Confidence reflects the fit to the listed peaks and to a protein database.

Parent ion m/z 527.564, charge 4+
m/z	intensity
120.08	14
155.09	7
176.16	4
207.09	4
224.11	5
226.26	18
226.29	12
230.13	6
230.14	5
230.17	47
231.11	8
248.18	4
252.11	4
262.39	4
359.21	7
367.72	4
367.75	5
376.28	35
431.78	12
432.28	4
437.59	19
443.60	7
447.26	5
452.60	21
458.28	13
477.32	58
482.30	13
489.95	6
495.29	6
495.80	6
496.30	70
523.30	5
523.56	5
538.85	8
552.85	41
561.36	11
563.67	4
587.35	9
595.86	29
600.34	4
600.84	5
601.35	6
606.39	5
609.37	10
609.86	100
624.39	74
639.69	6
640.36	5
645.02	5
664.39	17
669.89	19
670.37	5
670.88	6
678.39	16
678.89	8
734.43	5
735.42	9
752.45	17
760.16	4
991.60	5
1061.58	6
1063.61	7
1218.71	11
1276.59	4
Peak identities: y1 +K[TMT6plex] 376.28; y2 +T 477.32; y3 +F 624.39; y4 +Q 752.45; b2²⁺ +[TMT6plex]-FK[TMT6plex] 367.75; b3²⁺ +Q 431.78; b4 +E 991.60; b4²⁺ 496.30; b5²⁺ +L 552.85; b6 +N 1218.71; b6²⁺ 609.86; b7²⁺ +H 678.39; b7³⁺ 452.60; b8³⁺ +Q 495.29; y3-H2O 606.39; y4-H2O 734.43; y4-NH3 735.42; y4-H2O²⁺ 367.72; b6-NH3²⁺ 601.35; b7-NH3²⁺ 669.89; parent-NH3⁴⁺ 523.30; internal-NH-CO 224.11; internal-NH 252.11; immonium F 120.08; cleaved tag 230.17; parent-NH3⁴⁺ iso1 523.56
Peptide candidates:
* [TMT6plex]-FK[TMT6plex]QELNHQFTK[TMT6plex], confident
Modifications: a TMT 6/10/11-plex tag on the N-terminus, a TMT 6/10/11-plex tag on K2 and a TMT 6/10/11-plex tag on K11; Calculated monoisotopic mass: 2106.2194 Da; Backbone bonds with an ion: 9 of 10; Protein: E3 ubiquitin-protein ligase DTX3L (DTX3L, Q8TDB6); Position in protein: 321-331; Order not fixed by the main ion series: F1-K2

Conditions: Taxonomy: Homo sapiens. Experimental condition: strain: SaOS-2; material: osteosarcoma cells; tmt mix: MST4 overexpression and empty vector control, three replicates each. The sample was digested using trypsin. Spectra from Orbitrap Fusion, fragmentation method HCD.